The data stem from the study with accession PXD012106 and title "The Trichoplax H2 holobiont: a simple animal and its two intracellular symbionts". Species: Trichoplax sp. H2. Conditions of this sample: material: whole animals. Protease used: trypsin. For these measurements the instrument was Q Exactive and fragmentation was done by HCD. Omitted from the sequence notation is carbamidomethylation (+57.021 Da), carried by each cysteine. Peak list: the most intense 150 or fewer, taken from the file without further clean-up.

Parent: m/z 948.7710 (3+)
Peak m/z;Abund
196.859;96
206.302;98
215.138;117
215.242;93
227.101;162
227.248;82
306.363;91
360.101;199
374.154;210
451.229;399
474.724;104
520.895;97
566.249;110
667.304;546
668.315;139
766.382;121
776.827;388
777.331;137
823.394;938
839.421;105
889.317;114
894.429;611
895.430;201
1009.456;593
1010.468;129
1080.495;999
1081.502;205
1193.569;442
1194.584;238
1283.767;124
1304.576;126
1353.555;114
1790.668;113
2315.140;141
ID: KAAEFTGNCTIDEDVLADAGVTDFER (high, 90%)
Precursor mass error: -0.3 ppm | Share of listed intensity explained: 73% | Source protein: Hydroxysteroid dehydrogenase-like protein 2 (TRIADDRAFT_58889, B3S3Y5) | Order taken from the database: K1-T10, D12-D14, V15-A17, F24-R26
Ions assigned: [(215.138, "int(TI)"), (360.101, "int(DED)"), (451.229, "y3"), (566.249, "y4"), (667.304, "y5"), (766.382, "y6"), (776.827, "b14 2+"), (777.331, "b14 2+ isotope"), (823.394, "y7"), (894.429, "y8"), (895.430, "y8 isotope"), (1009.456, "y9"), (1010.468, "y9 isotope"), (1080.495, "b10"), (1081.502, "b10 isotope"), (1193.569, "b11")]